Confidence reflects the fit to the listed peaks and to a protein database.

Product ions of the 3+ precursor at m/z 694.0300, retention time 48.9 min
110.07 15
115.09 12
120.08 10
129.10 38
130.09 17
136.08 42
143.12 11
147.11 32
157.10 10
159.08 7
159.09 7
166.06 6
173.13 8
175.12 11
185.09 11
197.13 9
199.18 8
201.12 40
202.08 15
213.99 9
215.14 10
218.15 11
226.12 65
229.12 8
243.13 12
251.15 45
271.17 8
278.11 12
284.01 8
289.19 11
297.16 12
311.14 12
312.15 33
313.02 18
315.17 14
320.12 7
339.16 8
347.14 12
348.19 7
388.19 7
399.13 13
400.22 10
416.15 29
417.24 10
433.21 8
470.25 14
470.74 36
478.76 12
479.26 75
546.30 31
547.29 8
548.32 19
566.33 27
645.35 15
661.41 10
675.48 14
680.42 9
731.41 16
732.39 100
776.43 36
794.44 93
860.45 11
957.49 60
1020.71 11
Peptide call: LHTTLLDITDPQSVQ(+0.98)QAAK, 0.85 or LHTTLLDITDPQSVQQ(+0.98)AAK, 0.05
Localization is not certain.
Mods: deamidation on Q15; Theoretical neutral mass: 2079.0848 Da; Matched intensity: 65%; Source protein: Retinol dehydrogenase 5 (RDH5, Q92781); Protein's organism: Homo sapiens
Peak annotations under the best match: 732.39 [y7] | 794.44 [b7] | 479.26 [y9^2+] | 226.12 [int PQ] | 957.49 [y9] | 251.15 [b2] | 201.12 [y2-17] | 129.10 [y1-18] | 776.43 [b7-18] | 470.74 [y9-17^2+] | 147.11 [y1] | 566.33 [b5] | 548.32 [b5-18] | 130.09 [y1-17] | 645.35 [y6] | 110.07 [imm H] | 315.17 [int QSV] | 470.25 [y9-18^2+] | 297.16 [int QSV-18] | 218.15 [y2] | 860.45 [y8] | 289.19 [y3] | 400.22 [y4-17] | 417.24 [y4] | 661.41 [b6-18] | 215.14 [int TL] | 197.13 [int TL-18] | 229.12 [int LD]

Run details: organism=Homo sapiens. Proteolysis was carried out with trypsin. Fragmentation | HCD.